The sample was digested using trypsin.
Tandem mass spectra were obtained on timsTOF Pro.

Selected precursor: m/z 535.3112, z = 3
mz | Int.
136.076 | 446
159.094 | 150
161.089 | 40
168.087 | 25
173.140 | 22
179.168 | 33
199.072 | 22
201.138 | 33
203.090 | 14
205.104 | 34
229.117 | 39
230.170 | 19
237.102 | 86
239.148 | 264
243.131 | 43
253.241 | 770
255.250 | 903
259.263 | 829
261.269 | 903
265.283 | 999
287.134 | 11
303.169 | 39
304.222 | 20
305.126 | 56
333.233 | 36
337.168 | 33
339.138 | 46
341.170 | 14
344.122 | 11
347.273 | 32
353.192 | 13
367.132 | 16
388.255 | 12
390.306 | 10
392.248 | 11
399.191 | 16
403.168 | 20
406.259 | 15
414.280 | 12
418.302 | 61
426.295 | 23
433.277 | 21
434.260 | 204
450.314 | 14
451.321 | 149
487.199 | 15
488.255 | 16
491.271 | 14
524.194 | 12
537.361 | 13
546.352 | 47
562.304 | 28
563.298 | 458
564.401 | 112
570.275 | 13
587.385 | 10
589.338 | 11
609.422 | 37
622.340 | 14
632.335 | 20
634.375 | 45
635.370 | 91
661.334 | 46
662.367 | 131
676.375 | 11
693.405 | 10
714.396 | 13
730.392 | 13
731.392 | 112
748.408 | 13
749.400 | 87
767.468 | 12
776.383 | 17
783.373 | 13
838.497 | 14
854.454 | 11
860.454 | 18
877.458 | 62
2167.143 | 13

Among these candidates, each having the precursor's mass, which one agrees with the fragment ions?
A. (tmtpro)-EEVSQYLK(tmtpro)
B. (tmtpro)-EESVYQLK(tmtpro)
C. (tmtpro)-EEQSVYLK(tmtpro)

The answer is A. Matched b and y ions by option: 7 for A, 5 for B and 5 for C.

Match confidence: 99%
Assigned peaks: 451.321 is y1 | 564.401 is y2 | 434.260 is b1 | 563.298 is b2 | 662.367 is b3 | 749.400 is b4 | 877.458 is b5 | 838.497 is y4-NH3 | 731.392 is b4-H2O | 406.259 is a1 | 634.375 is a3 | 136.076 is Y immonium